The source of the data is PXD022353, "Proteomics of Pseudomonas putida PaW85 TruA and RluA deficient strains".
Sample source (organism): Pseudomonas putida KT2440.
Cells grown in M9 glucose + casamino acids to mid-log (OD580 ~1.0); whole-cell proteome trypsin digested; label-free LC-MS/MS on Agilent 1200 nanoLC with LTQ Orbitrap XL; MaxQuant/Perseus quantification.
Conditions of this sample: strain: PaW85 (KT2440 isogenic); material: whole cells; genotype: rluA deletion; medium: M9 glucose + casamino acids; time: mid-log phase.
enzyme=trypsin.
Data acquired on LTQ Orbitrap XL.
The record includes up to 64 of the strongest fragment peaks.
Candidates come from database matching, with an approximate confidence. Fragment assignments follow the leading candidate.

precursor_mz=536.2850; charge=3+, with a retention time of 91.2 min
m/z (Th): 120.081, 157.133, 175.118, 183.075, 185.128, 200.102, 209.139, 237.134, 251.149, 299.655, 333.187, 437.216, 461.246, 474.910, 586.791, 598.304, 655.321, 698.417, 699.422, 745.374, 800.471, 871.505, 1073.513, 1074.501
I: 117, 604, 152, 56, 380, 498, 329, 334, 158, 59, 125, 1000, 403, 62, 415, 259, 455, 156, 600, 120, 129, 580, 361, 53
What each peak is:
mz,ion
437.216,y(7)++
157.133,a(2)
200.102,internal-QA
655.321,y(11)++
586.791,y(10)++
461.246,y(4)
185.128,b(2)
1073.513,y(9)
237.134,internal-HV
209.139,internal-HV-CO
598.304,y(5)
251.149,internal-IH
175.118,y(1)
333.187,y(3)
745.374,y(6)
120.081,imm(F)
474.910,y(12)+++
299.655,y(5)++
Leading candidate: ALIHVAEQFHQASR
Chance of being right: 99%
Alternatives: -
Mods: none | Error: -2.7 ppm | Intensity explained: 79% | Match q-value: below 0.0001 | Measured neutral mass: 1605.833 Da | Stretches of unproven order: A1-L2, A6-E7, A12-S13